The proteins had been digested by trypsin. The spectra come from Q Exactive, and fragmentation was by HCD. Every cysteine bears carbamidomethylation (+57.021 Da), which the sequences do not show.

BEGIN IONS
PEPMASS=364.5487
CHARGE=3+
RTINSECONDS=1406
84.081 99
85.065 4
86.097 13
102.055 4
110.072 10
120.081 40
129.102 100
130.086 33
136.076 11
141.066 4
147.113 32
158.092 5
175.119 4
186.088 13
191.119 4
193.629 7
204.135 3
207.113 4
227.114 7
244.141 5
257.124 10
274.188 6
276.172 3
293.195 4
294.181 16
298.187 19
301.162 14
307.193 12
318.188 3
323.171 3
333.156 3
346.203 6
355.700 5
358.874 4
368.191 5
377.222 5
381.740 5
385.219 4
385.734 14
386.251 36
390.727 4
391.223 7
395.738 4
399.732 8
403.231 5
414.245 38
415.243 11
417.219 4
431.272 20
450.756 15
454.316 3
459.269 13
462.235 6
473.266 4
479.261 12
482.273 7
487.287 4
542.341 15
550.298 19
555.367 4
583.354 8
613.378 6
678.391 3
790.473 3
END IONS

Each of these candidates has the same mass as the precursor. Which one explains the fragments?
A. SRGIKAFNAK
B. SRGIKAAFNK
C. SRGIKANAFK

Selected: C, SRGIKANAFK.

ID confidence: high
What each peak is: y1 at 147.113, y2 at 294.181, y4 at 479.261, y5 at 550.298, y6 at 678.391, b2 at 244.141, b3 at 301.162, b4 at 414.245, b5 at 542.341, b6 at 613.378, b6 2+ at 307.193, b8 2+ at 399.732, b9 2+ at 473.266, y1-H2O at 129.102, y1-NH3 at 130.086, y2-H2O at 276.172, y4-NH3 at 462.235, b2-NH3 at 227.114, b6-H2O 2+ at 298.187, b7-NH3 2+ at 355.700, b8-H2O 2+ at 390.727, b8-NH3 2+ at 391.223, a4 at 386.251, parent-NH3 3+ at 358.874, AN-CO internal at 158.092, AN internal at 186.088, ANA internal at 257.124, NAF internal at 333.156, KANA internal at 385.219, immonium K-NH3 at 84.081, immonium L/I at 86.097, immonium F at 120.081